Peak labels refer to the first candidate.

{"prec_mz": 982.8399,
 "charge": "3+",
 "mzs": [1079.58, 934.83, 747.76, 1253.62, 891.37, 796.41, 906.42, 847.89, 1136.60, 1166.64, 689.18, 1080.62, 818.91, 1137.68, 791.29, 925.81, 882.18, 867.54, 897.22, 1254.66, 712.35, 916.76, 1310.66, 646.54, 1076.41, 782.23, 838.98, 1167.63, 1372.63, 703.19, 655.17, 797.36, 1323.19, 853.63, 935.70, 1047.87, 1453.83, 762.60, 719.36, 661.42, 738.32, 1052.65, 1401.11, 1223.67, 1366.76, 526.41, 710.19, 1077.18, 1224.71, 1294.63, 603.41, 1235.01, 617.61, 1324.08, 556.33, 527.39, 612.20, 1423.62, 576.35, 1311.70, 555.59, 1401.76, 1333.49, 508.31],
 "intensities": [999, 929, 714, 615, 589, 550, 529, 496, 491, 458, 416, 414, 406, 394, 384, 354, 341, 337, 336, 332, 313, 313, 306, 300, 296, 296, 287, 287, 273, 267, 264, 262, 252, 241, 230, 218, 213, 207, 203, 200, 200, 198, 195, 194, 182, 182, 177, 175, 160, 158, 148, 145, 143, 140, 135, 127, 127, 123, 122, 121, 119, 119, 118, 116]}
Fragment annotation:
b5 576.35
b12++ 612.20
b14-H2O++ 703.19
b14++ 712.35
b15++ 747.76
b16-H2O++ 782.23
b16++ or y24+++ 791.29
y7 796.41
y7 M+1 797.36
b17++ 847.89
b26+++ or b18-H2O++ 882.18
b18++ or y18++ 891.37
b19++ 934.83
b10 1052.65
b22++ 1076.41
y10 1079.58
y10 M+1 1080.62
y11 1166.64
y11 M+1 1167.63
y25++ 1235.01
y12 1253.62
y12 M+1 1254.66
y13 1366.76
b28++ or y28-H2O++ 1401.11
y14 1453.83
Putative peptide: KPPRPGAPGH[+57.0215]LGSLASLSSPADSYNEGVK (prob. 0.15); alternatively [+57.0215]-KPPRPGAPGHLGSLASLSSPADSYNEGVK (prob. 0.15)
These differ only in where the modification sits.

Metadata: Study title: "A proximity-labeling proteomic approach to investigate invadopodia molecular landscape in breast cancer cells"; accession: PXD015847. The material is from Homo sapiens. BioID proximity biotinylation was used to map the in-cell neighbours of the invadopodia protein Tks5 in MDA-MB-231 breast cancer cells seeded on gelatin. Biotinylated proteins captured from cells expressing full-length Tks5-BirA*, PX-domain-deleted Tks5-BirA* (short form, not localized to invadopodia) or BirA* alone were compared by label-free quantification, with biological duplicates each injected three times. Sample details: strain: MDA-MB-231; material: cells; extract: avidin pulldown of biotinylated proteins. The sample was digested using trypsin. The spectra were recorded on LTQ Orbitrap Velos. Fragment tolerance: 0.5 m/z.